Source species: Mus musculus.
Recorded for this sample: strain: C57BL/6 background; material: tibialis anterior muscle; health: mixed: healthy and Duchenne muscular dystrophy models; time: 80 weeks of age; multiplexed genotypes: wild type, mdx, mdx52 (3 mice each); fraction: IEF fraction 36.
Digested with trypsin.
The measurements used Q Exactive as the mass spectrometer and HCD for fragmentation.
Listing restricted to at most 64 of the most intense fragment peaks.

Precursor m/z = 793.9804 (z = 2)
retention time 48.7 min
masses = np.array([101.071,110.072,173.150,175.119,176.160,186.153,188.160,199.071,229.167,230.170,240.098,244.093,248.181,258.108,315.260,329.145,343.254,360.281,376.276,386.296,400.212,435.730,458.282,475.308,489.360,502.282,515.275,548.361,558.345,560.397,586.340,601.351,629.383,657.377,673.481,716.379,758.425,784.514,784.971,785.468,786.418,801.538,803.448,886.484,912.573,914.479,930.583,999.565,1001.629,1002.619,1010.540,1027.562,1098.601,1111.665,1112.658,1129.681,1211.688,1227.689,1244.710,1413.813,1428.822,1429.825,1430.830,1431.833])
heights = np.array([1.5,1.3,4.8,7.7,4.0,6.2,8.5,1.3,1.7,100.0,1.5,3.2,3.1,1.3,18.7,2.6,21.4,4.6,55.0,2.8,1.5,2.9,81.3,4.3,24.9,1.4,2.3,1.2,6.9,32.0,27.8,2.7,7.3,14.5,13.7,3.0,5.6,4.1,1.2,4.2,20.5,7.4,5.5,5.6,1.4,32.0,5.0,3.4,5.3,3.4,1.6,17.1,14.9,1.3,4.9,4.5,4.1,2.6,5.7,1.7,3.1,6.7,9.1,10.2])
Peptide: no reliable match